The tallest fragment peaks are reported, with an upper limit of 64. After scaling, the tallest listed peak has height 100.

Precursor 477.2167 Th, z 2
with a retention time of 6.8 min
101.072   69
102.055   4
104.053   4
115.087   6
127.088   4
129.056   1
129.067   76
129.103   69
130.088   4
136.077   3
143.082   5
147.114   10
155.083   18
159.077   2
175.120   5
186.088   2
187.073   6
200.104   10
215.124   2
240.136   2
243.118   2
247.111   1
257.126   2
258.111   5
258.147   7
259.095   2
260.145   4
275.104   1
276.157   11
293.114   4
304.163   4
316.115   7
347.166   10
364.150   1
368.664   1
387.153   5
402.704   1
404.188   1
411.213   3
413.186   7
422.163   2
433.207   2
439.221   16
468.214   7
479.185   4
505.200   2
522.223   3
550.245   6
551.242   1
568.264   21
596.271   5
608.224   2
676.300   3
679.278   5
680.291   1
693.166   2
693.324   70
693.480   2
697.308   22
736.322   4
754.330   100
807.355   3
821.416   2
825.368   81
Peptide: GAAGEEYEK
Conf.: near certain, 99%
Formula: C40H60N10O17; Matched intensity: 76%; Protein: Clp protease ClpC (C3Y92_06035, A0A4P6HI48); Location: 778-786; Neutral mass: 952.419 Da
Assignments: y6 754.330, y7 825.368, b2 129.067, a2 101.072, y1-H2O 129.103, y5 697.308, y4 568.264, y3 439.221, y2 276.157, y1 147.114, b3 200.104, y2-H2O 258.147, y7(2+) 413.186, prec-H2O(2+) 468.214, int. GEE 316.115, int. AA-CO 115.087, int. GE 187.073, int. AGEE 387.153, int. AGE 258.111, int. AA 143.082, imm E 102.055, int. EY 293.114, y1-NH3 130.088, y6-H2O 736.322, y7-H2O 807.355, imm Y 136.077, int. EE 259.095, b4 257.126, int. GE-CO 159.077, int. EY-H2O 275.104, y6-H2O(2+) 368.664, y4-NH3 551.242

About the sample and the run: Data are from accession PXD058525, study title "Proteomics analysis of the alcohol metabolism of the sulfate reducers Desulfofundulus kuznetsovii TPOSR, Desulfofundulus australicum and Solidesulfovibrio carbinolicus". Sample details: material: cells; genotype: wild type; treatment: electron donor: ethanol; dose: 20 mM; medium: sulfate basal medium with cobalt and vitamin B12; time: mid-exponential phase. Enzyme used for proteolysis: trypsin. The spectra come from Orbitrap Exploris 480, and fragmentation was by HCD.